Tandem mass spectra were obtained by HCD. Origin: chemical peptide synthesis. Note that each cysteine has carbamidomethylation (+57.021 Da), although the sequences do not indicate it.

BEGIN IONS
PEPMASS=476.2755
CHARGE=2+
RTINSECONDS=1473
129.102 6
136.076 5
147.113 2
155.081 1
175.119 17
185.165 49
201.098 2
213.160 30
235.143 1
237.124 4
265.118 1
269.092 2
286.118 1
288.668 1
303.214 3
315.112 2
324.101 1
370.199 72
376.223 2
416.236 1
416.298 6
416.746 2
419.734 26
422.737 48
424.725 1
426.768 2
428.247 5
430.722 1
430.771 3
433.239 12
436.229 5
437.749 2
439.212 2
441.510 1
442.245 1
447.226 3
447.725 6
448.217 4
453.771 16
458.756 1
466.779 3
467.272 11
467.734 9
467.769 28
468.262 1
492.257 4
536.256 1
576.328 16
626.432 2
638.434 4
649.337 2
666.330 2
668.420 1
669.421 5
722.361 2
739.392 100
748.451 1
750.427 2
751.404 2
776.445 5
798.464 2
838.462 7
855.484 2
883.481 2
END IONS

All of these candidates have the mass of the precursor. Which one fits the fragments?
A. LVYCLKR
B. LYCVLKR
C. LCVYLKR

Answer: A (LVYCLKR). Looking at matched b and y ions, we get 13 for A, 7 for B and 7 for C.

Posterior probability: 0.99
Fragment annotation:
immonium Y 136.076
y1 175.119
a2 185.165
b2 213.160
y4^2+ 288.668
y2 303.214
internal YC 324.101
y5^2+ 370.199
b3 376.223
y3 416.298
y6^2+ 419.734
p-H2O^2+ 467.272
b4 536.256
y4 576.328
b5 649.337
y5-NH3 722.361
y5 739.392
y6 838.462